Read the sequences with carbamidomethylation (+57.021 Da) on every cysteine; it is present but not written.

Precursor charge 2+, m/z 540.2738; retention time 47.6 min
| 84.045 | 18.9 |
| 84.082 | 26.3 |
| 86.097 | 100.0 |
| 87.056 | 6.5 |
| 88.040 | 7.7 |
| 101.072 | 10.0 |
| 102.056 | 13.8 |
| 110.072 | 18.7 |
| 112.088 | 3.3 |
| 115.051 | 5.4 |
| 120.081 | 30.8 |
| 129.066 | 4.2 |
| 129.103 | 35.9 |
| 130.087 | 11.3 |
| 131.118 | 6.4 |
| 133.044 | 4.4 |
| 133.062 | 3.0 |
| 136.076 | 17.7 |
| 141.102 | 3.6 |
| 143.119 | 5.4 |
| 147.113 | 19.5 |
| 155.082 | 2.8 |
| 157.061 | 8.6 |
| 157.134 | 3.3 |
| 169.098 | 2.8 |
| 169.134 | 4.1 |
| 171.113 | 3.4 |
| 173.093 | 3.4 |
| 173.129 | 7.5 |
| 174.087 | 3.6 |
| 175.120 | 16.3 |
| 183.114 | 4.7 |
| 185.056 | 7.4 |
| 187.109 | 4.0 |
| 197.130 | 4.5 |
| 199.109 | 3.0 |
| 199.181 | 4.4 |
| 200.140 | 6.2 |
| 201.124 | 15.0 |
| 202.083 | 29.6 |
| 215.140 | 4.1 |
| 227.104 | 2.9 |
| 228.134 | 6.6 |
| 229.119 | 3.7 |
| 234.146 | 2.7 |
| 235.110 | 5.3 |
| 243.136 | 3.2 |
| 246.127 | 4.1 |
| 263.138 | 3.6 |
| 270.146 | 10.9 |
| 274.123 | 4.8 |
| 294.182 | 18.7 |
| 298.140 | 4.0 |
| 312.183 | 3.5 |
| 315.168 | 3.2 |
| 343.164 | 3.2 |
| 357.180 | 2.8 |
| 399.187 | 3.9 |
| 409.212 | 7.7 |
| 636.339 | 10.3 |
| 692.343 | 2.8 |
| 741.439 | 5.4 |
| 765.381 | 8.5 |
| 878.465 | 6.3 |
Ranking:
- SNLENIDFK, probability 99%
Modified residues: none | Calculated mass: 1078.5295 Da | Intensity explained: 67% | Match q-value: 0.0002 | From protein: Adenylosuccinate lyase (ADSL, P30566) | Location: 67-75 | Species: Homo sapiens | Measured neutral mass: 1078.533 Da | Order taken from the database: S1-N2, N5-I6
Ions assigned: 84.045 Imm-E-H2O, 84.082 Imm-K-NH3, 86.097 Imm-L/I, 87.056 Imm-N, 88.040 Imm-D, 102.056 Imm-E, 120.081 Imm-F, 129.103 y1-H2O, 130.087 y1-NH3, 147.113 y1, 174.087 a2, 185.056 b2-NH3, 200.140 NL-CO internal, 201.124 ID-CO internal, 202.083 b2, 215.140 LE-CO internal, 228.134 NL internal, 229.119 ID internal, 243.136 LE internal, 294.182 y2, 298.140 b3-NH3, 315.168 b3, 343.164 NID internal, 357.180 NLE internal, 409.212 y3, 636.339 y5, 765.381 y6, 878.465 y7

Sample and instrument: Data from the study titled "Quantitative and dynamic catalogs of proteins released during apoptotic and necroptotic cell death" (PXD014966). Taxonomy: Homo sapiens. Protease used: trypsin. Fragmented using HCD.